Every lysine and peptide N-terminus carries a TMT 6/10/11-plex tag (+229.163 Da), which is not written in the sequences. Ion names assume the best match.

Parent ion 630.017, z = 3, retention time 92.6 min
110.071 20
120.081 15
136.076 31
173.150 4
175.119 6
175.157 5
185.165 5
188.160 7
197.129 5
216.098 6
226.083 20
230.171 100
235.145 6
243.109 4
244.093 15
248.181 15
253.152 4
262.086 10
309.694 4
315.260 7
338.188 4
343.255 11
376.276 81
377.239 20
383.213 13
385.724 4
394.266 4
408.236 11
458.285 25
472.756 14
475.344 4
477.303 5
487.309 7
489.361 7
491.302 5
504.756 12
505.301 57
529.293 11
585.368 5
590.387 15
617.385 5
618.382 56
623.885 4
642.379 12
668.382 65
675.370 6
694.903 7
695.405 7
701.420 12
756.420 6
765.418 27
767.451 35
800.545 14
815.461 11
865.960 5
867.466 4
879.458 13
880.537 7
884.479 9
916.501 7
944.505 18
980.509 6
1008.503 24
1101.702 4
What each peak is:
m/z 376.276: y1 +K
m/z 668.382: y3 +YE
m/z 767.451: y4 +V
m/z 880.537: y5 +I
m/z 377.239: b1 +F
m/z 505.301: b2 +Q
m/z 618.382: b3 +I
m/z 765.418: b4 +M[+15.9949]
m/z 879.458: b5 +N
m/z 1008.503: b6 +E
m/z 487.309: y2-H2O
m/z 701.420: b4-CH4SO
m/z 815.461: b5-CH4SO
m/z 944.505: b6-CH4SO
m/z 477.303: a2
m/z 590.387: a3
m/z 980.509: a6
m/z 216.098: internal NE-CO
m/z 226.083: internal NE-H2O
m/z 244.093: internal NE
m/z 262.086: internal M[+15.9949]N
m/z 120.081: Imm-F
m/z 136.076: Imm-Y
m/z 230.171: tag ion
Possible peptides:
1. FQIM[+15.9949]NEIVYEK (prob. 99%)
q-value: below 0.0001
Source protein: U5 small nuclear ribonucleoprotein 200 kDa helicase (SNRNP200, O75643)
Measured neutral mass: 1887.029 Da
Order not shown by the fragments: Y9-E10

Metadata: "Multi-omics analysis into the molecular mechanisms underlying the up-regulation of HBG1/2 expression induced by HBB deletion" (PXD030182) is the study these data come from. The biological source of the sample is Homo sapiens. Proteins were cut into peptides with trypsin. The mass spectrometer used was LTQ Orbitrap, with HCD as the fragmentation method.